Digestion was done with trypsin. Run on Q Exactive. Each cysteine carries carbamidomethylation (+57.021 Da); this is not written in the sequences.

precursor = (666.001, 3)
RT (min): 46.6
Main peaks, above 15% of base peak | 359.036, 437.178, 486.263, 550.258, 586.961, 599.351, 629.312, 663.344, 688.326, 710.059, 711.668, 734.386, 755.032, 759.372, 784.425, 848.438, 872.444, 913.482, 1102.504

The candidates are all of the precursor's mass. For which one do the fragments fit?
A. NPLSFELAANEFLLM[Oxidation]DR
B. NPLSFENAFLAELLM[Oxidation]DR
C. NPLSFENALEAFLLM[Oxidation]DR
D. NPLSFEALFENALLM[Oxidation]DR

D; NPLSFEALFENALLM[Oxidation]DR.

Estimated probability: 99%
Assigned peaks:
437.178,y(3)
550.258,y(4)
663.344,y(5)
734.386,y(6)
848.438,y(7)
688.326,b(6)
759.372,b(7)
872.444,b(8)
486.263,y(4)-CH4SO
599.351,y(5)-CH4SO
784.425,y(7)-CH4SO